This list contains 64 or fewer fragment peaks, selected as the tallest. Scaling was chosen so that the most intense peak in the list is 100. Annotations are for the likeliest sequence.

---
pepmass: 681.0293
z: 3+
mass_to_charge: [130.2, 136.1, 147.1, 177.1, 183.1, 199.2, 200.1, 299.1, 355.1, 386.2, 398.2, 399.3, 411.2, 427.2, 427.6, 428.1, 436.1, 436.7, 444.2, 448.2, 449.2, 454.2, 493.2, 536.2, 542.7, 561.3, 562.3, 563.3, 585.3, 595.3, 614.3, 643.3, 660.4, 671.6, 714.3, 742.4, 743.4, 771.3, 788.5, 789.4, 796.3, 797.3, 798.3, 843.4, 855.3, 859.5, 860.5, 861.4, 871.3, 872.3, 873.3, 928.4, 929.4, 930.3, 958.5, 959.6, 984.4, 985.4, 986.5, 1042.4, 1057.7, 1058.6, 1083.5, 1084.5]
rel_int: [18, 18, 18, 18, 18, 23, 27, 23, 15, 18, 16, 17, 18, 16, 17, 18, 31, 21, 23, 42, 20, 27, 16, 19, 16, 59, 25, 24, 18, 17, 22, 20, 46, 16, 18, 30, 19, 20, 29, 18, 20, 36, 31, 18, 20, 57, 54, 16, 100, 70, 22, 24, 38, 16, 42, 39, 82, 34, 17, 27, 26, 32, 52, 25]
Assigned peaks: b(7) = 871.3, b(8) = 984.4, b(7) isotope = 872.3, y(5) = 561.3, y(8) = 859.5, b(9) = 1083.5, y(6) = 660.4, y(9) = 958.5, y(4) = 448.2, b(14)^2+ = 797.3, b(8) isotope = 985.4, b(7)^2+ or b(4)-H2O = 436.1, b(6) = 742.4, y(7) = 788.5, b(4) = 454.2, y(10) = 1057.7, y(5) isotope = 562.3, b(9) isotope = 1084.5, b(5) = 614.3, b(6) isotope = 743.4, y(7) isotope = 789.4, y(1) = 147.1, a(6) or y(13)^2+ = 714.3, b(9)^2+ = 542.7
Proposed sequence: STHQC[Carbamidomethyl]QEIVVAQVLSTLK
Assignment confidence: very strong, 99%
PTMs: carbamidomethylation on C5
Calculated mass: 2040.0674 Da
Precursor error: -0.6 ppm
Cleavages seen: 12 of 17
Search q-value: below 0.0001

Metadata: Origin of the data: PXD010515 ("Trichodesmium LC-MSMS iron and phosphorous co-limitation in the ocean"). The sample was obtained from Trichodesmium erythraeum IMS101. Sample details: strain: IMS101. Proteolytic enzyme: trypsin. The instrument used was Orbitrap Fusion. Fragment masses are of low resolution, good to about 0.5 m/z.